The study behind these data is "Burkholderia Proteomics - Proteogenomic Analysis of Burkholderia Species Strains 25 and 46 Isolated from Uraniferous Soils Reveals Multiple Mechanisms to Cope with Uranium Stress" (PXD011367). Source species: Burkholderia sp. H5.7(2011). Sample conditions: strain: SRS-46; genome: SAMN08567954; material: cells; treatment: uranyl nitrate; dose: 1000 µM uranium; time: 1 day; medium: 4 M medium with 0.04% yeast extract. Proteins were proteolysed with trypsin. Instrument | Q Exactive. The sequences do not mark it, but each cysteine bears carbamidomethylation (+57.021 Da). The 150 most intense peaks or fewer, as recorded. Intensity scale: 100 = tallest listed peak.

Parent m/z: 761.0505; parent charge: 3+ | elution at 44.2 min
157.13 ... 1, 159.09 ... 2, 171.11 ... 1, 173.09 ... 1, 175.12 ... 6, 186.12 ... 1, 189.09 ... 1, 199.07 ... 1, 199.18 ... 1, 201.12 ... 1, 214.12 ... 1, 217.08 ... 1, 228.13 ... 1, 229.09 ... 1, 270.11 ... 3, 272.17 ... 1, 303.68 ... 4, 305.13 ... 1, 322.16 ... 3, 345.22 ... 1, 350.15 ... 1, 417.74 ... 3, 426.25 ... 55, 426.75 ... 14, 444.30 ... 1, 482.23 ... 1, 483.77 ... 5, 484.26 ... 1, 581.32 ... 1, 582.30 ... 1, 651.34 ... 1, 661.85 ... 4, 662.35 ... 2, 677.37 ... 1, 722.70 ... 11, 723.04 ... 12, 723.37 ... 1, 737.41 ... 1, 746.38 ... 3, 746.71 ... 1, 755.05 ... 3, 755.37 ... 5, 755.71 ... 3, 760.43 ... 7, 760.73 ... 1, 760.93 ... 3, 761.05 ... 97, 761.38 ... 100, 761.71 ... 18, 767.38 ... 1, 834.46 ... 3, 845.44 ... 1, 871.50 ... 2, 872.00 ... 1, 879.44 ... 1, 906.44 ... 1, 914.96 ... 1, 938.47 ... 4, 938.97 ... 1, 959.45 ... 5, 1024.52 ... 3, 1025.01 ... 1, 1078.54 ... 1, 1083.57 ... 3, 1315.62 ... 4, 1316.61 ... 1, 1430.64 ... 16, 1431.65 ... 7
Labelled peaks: 761.38 prec^3+ iso1 | 761.05 prec^3+ | 426.25 y6^2+ | 761.71 prec^3+ iso2 | 1430.64 b13 | 426.75 y6^2+ iso1 | 723.04 y18^3+ iso1 | 722.70 y18^3+ | 1431.65 b13 iso1 | 175.12 y1 | 755.37 prec-NH3^3+ | 959.45 b9 | 483.77 y7^2+ | 661.85 y10^2+ | 1315.62 b12 | 938.47 y15-NH3^2+ | 1024.52 y17-NH3^2+ | 755.71 prec-NH3^3+ iso1 | 834.46 y6-NH3 | 755.05 prec-H2O^3+ | 417.74 y6-NH3^2+ | 270.11 b3-H2O | 662.35 y10^2+ iso1 | 938.97 y15-NH3^2+ iso1 | 217.08 b2 | 199.07 b2-H2O | 1025.01 y17-NH3^2+ iso1 | 845.44 y13-NH3^2+ | 1078.54 y8-NH3 | 189.09 a2 | 767.38 y12-NH3^2+ | 737.41 y5-NH3 | 723.37 y18^3+ iso2 | 228.13 internal-NL | 173.09 internal-TA
Call: DTATGERLDNLEDPYRLFR
Match confidence: 90%
PTMs: none; Explained intensity: 89%; Bond coverage: 6 of 18; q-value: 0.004; Residues the ladder does not order: A3-D9, N10-E12, P14-F18